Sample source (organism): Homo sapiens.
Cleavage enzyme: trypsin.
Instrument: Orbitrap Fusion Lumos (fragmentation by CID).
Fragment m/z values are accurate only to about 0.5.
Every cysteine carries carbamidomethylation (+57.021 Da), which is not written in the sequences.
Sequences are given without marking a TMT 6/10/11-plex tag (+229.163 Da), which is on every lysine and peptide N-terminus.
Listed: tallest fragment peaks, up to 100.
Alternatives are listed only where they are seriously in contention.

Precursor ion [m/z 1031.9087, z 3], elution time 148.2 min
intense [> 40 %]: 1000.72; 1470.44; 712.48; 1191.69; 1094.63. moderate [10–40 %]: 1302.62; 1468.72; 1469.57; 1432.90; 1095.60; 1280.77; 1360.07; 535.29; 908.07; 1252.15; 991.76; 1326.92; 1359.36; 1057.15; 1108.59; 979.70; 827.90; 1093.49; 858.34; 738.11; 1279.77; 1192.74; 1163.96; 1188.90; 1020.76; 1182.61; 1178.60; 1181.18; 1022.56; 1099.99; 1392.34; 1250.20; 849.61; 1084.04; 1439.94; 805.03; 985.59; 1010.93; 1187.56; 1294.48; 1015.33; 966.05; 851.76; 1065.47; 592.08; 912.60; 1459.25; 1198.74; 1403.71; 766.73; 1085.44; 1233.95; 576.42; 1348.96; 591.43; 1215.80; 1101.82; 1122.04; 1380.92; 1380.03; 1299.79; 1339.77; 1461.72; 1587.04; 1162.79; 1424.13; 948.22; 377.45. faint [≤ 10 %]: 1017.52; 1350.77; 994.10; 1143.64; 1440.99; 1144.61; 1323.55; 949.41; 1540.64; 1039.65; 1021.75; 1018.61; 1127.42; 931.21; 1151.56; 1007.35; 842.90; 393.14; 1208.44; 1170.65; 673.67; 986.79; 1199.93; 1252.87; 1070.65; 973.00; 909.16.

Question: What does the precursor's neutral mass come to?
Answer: The calculation (m/z − 1.00728) × 3 returns 3092.704 Da.

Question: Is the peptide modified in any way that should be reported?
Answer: None.

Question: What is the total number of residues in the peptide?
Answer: Number of residues: 22.

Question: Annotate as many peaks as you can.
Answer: 712.48 -> y6, 1198.74 -> y8, 1326.92 -> y9, 1439.94 -> y10, 1587.04 -> y11, 858.34 -> y12++, 1000.72 -> y15++, 1302.62 -> y20++, 1359.36 -> y21++, 377.45 -> b1, 591.43 -> b3, 851.76 -> b5, 979.70 -> b6, 1094.63 -> b7, 1151.56 -> b8, 1280.77 -> b9, 1191.69 -> b16++, 1339.77 -> b19++, 1095.60 -> b7 isotope, 1199.93 -> y8 isotope, 1440.99 -> y10 isotope

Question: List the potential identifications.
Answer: FLTFLQDGEVQFLQEKPAQQLR (prob. 0.99)